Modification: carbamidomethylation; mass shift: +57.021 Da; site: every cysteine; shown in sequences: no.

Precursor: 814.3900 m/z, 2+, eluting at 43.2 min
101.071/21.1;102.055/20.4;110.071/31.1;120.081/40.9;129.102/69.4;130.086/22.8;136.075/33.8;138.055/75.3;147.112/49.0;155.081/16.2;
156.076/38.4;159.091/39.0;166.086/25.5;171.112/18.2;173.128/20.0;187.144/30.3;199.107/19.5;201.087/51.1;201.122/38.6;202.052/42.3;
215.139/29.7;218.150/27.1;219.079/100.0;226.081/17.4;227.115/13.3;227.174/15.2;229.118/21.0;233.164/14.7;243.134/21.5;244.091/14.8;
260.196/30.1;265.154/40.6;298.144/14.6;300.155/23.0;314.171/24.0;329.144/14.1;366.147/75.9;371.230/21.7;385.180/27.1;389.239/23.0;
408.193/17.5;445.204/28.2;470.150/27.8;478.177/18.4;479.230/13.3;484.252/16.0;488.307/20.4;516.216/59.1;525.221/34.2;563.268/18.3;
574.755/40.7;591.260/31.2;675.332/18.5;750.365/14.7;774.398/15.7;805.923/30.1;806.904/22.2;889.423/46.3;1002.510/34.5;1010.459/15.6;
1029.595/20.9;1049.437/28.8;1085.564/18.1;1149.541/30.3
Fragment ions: immonium E = 102.055, immonium F = 120.081, y1-H2O = 129.102, y1-NH3 = 130.086, y1 = 147.112, b2-CH4SO = 155.081, y2-NH3 = 201.122, y2 = 218.150, b2 = 219.079, b3 = 366.147, int M[Oxidation]FL = 408.193, b4 = 479.230, y6 = 675.332, y7 = 774.398, y8 = 889.423, y9 = 1002.510, y10 = 1149.541
Interpretation: AM[Oxidation]FLM[Oxidation]IDVDENVAK
Est. probability: 99%
Modifications: oxidation on M2 and oxidation on M5 | Monoisotopic mass: 1626.7633 Da | Share of listed intensity explained: 34% | Cleavages seen: 9 of 13 | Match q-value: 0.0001 | Neutral mass: 1626.765 Da

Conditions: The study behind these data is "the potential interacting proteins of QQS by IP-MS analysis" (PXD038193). Organism of origin: Arabidopsis thaliana. Experimental condition: material: anthers; time: flower stage 12-15; genotype: QQS overexpression (35S:QQS-GFP); extract: anti-GFP immunoprecipitation. The digest was prepared with trypsin. For these measurements the instrument was LTQ and fragmentation was done by HCD.